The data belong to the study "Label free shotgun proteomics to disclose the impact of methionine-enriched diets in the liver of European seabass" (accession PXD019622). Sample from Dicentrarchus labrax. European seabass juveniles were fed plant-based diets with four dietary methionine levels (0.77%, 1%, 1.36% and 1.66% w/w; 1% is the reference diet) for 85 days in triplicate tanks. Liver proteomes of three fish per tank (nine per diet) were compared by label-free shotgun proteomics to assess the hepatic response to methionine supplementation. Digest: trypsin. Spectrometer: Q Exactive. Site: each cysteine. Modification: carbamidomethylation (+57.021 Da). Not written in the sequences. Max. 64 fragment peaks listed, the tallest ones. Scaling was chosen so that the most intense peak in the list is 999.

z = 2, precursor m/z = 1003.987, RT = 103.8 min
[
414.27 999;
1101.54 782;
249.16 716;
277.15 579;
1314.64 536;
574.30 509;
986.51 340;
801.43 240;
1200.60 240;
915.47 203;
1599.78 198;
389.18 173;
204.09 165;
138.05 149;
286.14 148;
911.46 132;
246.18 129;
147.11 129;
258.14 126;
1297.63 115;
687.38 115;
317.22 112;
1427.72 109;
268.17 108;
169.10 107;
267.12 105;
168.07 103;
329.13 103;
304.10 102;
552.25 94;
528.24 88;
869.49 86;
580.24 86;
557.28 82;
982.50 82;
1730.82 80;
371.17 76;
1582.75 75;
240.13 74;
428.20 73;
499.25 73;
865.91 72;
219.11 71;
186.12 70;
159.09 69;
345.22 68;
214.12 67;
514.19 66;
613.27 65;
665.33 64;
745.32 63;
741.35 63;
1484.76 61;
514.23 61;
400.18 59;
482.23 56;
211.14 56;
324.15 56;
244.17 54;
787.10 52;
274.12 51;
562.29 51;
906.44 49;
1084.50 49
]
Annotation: 147.11 [y1] | 246.18 [y2] | 317.22 [y3] | 414.27 [y4] | 574.30 [y5] | 687.38 [y6] | 801.43 [y7] | 915.47 [y8] | 986.51 [y9] | 1101.54 [y10] | 1200.60 [y11] | 1314.64 [y12] | 1427.72 [y13] | 1484.76 [y14] | 1599.78 [y15] | 1730.82 [y16] | 865.91 [y16 2+] | 277.15 [b2] | 580.24 [b5] | 906.44 [b8] | 557.28 [y5-NH3] | 1297.63 [y12-NH3] | 1582.75 [y15-NH3] | 249.16 [a2] | 552.25 [a5] | 169.10 [int(PA)] | 186.12 [int(NV-CO)] | 214.12 [int(NV)] | 268.17 [int(PAV)] | 274.12 [int(IC)] | 286.14 [int(N(deam)GI)] | 304.10 [int(MN(deam)G)] | 329.13 [int(CPA)] | 371.17 [int(ICP)] | 400.18 [int(N(deam)GIN)] | 428.20 [int(CPAV)]
Best candidate: IYMN(deam)GINVDANNICPAVK
Assignment confidence: 0.99
Mods: deamidation on N4
Elemental formula: C86H139N23O28S2
Calculated mass: 2005.9601 Da
Order not fixed by the main ion series: I1-Y2